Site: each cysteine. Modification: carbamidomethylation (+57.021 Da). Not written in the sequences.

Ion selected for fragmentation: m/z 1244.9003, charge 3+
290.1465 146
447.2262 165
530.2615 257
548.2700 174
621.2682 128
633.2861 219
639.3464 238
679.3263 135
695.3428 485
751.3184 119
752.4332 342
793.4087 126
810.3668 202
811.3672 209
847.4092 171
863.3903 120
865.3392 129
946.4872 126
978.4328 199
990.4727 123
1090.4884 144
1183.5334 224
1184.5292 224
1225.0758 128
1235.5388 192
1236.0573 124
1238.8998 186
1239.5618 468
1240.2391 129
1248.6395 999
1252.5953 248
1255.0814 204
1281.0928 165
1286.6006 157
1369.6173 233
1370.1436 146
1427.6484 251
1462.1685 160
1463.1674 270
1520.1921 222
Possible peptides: no confident match
Precursor neutral mass: 3731.679 Da

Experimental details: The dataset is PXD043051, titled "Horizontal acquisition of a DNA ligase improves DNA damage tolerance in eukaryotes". The sample was prepared from Adineta vaga. Sample details: material: whole animal soluble protein extract. The sample was digested using trypsin. Analysis was carried out on timsTOF Pro.